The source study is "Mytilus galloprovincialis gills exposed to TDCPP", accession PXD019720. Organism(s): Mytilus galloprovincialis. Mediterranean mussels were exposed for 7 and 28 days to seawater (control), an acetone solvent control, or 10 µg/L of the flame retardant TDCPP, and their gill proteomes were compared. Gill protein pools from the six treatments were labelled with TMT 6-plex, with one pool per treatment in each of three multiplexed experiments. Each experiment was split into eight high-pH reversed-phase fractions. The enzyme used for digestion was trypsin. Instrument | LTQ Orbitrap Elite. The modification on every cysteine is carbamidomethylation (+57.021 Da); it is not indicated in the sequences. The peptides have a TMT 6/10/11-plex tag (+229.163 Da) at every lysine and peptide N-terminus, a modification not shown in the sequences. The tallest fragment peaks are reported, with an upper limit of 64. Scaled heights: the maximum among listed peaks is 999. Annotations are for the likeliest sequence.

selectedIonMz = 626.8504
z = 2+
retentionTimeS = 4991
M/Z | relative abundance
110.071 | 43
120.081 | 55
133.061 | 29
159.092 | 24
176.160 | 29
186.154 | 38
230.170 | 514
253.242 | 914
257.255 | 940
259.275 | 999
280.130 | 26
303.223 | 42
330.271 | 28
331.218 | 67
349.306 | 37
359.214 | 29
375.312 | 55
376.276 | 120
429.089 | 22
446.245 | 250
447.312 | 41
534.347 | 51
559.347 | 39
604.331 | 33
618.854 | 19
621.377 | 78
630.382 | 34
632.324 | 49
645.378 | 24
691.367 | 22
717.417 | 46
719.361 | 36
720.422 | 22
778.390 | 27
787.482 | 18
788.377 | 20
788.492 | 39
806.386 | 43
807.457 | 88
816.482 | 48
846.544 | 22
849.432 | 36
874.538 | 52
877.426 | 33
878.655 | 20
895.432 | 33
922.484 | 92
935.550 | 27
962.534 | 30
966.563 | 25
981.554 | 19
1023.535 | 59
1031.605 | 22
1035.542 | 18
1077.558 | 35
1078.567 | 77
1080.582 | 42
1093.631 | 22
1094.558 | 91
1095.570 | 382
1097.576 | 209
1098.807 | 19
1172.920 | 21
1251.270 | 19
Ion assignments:
* 159.092 = immonium W
* 230.170 = intact tag
* 303.223 = a(1)
* 331.218 = b(1)
* 376.276 = y(1)
* 446.245 = b(2)
* 447.312 = y(2)
* 534.347 = y(3)
* 604.331 = a(3)
* 621.377 = y(4)
* 632.324 = b(3)
* 719.361 = b(4)
* 778.390 = a(5)
* 788.377 = b(5)-H2O
* 806.386 = b(5)
* 807.457 = y(5)
* 849.432 = a(6)
* 877.426 = b(6)
* 922.484 = y(6)
Match: TDWSSAK
Confidence: 0.99
PTMs: only the fixed ones
Molecular formula: C50[13C]8H91N11[15N]2O17
Theoretical neutral mass: 1251.6865 Da
Share of listed intensity explained: 26%
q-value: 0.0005
Taxon: Mytilus galloprovincialis
Neutral mass: 1251.686 Da
Stretches of unproven order: none